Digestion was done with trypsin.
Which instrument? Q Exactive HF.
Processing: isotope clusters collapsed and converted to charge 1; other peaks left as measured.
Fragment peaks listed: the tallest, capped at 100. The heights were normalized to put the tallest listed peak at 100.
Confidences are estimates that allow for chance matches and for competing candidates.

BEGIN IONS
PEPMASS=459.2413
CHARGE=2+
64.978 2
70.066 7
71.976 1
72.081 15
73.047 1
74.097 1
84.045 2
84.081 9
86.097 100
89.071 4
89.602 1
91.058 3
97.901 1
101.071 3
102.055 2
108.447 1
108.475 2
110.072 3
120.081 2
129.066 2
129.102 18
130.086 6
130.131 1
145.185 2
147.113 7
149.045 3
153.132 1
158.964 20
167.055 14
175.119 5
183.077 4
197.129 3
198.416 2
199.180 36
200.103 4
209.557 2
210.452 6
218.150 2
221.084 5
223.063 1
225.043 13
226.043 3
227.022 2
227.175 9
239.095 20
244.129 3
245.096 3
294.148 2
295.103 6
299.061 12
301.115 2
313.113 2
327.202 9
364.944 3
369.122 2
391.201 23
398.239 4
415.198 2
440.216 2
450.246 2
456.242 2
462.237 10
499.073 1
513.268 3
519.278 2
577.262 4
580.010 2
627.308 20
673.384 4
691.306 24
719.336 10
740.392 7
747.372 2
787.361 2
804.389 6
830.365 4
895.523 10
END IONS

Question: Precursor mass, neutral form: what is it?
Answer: In daltons, 916.468, from (m/z − 1.00728) × 2.

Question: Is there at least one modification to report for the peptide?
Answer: Yes, list oxidation on M7.

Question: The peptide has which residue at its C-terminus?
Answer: Lysine (K)

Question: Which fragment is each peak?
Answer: 147.113 -> y1; 294.148 -> y2; 391.201 -> y3; 462.237 -> y4; 577.262 -> y5; 691.306 -> y6; 804.389 -> y7; 227.175 -> b2; 456.242 -> b4; 129.102 -> y1-H2O; 130.086 -> y1-NH3; 327.202 -> y3-CH4SO; 398.239 -> y4-CH4SO; 513.268 -> y5-CH4SO; 627.308 -> y6-CH4SO; 740.392 -> y7-CH4SO; 787.361 -> y7-NH3; 199.180 -> a2; 245.096 -> int PM[+15.9949]; 301.115 -> int NDA; 70.066 -> imm P; 84.081 -> imm K-NH3; 86.097 -> imm L/I

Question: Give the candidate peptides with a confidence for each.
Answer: ILNDAPM[+15.9949]K, 99%

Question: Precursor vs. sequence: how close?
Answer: A theoretical m/z of 459.2417 puts the error at -0.8 ppm.

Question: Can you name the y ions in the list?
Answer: y1, y2, y3, y4, y5, y6 and y7.

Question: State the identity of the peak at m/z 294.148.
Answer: m/z 294.148 is labelled y2, which refers to the last 2 residues (MK), charge 1+.

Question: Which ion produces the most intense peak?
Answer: At m/z 86.097 the ion is imm L/I, which denotes the immonium ion of leucine or isoleucine.